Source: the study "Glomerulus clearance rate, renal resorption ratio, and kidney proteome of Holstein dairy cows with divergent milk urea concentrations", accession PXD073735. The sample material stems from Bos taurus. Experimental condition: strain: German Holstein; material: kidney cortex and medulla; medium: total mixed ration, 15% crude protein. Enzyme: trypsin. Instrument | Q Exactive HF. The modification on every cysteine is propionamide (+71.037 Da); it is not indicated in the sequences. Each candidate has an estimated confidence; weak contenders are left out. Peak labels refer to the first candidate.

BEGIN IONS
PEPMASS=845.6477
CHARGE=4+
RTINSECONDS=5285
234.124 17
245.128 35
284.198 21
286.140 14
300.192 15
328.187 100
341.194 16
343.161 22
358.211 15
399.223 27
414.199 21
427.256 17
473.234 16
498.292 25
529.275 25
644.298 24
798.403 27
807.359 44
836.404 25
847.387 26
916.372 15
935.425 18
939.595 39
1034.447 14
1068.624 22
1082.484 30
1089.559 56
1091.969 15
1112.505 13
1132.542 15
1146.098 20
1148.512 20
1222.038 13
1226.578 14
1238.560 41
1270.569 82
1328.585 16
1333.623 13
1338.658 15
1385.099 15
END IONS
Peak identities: {"245.13": "int. PF", "284.20": "int. IVA", "300.19": "a3+", "328.19": "b3+", "341.19": "y3+", "343.16": "int. IND", "358.21": "int. PFI", "399.22": "int. DIVA", "414.20": "int. AIND", "427.26": "b4+", "498.29": "b5+", "529.28": "y5+", "644.30": "y6+", "807.36": "y7+", "847.39": "y20+++", "935.43": "y8+", "1034.45": "y16++", "1082.48": "y9+", "1091.97": "y17++", "1148.51": "y18++", "1222.04": "y19++", "1270.57": "y20++", "1385.10": "y22++"}
Possible peptides:
1. VDIVAINDPFIDLHYM[Oxidation]VYM[Dioxidation]FQYDSTHGK: 0.80
Neutral mass: 3378.562 Da